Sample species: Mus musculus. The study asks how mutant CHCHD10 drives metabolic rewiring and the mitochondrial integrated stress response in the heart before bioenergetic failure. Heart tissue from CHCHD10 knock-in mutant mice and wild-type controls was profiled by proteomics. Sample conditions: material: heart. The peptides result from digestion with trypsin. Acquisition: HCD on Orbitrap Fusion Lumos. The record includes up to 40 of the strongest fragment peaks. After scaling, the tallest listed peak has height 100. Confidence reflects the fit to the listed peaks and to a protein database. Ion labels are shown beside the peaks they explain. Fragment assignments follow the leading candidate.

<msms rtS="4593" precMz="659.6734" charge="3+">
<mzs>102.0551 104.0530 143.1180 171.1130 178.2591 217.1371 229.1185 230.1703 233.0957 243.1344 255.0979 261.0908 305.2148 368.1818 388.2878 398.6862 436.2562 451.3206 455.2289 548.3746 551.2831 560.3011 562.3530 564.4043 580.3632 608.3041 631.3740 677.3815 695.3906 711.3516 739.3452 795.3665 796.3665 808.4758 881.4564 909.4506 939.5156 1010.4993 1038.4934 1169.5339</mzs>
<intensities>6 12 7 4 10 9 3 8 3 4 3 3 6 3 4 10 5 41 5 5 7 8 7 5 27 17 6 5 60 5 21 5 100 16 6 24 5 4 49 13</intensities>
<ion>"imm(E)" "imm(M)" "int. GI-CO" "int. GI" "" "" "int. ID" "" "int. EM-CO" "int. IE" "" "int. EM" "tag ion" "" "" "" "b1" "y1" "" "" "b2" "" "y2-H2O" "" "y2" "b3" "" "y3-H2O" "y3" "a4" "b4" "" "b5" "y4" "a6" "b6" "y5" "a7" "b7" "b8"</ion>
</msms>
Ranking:
1. (+304.21)-MDGMGIEMIDEK(+304.21) - very high
Elemental formula: C71[13C]14H143N15[15N]4O27S3; Calculated monoisotopic mass: 1975.9914 Da; Backbone bonds with an ion: 11 of 11; From protein: Laminin subunit alpha-2 (Lama2, Q60675); Taxon: Mus musculus; Order taken from the database: none